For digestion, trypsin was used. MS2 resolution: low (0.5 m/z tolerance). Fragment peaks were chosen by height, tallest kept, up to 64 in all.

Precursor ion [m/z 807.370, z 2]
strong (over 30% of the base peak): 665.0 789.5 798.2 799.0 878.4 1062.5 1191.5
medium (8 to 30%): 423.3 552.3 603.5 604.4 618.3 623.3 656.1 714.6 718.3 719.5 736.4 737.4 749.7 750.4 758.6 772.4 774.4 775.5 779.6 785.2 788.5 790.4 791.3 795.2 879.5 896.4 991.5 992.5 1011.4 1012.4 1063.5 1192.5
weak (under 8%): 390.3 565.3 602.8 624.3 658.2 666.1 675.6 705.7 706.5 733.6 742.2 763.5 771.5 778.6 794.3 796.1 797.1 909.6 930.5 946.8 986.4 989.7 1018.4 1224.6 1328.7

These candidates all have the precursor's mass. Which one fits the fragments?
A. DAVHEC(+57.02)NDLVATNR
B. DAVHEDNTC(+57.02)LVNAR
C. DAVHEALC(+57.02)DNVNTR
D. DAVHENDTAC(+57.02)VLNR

Choice C (DAVHEALC(+57.02)DNVNTR). The b and y ions that match come to 11 for A, 8 for B, 18 for C and 9 for D.

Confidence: confident, 99%
Fragment matches:
| m/z | ion |
|---|---|
| 390.3 | y3 +NTR |
| 603.5 | y5 +NV |
| 718.3 | y6 +D |
| 878.4 | y7 +C(+57.02) |
| 991.5 | y8 +L |
| 1062.5 | y9 +A |
| 1191.5 | y10 +E |
| 1328.7 | y11 +H |
| 665.0 | y11++ |
| 714.6 | y12++ +V |
| 423.3 | b4 |
| 552.3 | b5 +E |
| 623.3 | b6 +A |
| 736.4 | b7 +L |
| 896.4 | b8 +C(+57.02) |
| 1011.4 | b9 +D |
| 1224.6 | b11 +NV |
| 798.2 | prec-H2O++ |
| 604.4 | y5 13C |
| 624.3 | b6 13C |
| 719.5 | y6 13C |
| 737.4 | b7 13C |
| 879.5 | y7 13C |
| 992.5 | y8 13C |
| 1012.4 | b9 13C |
| 1063.5 | y9 13C |
| 1192.5 | y10 13C |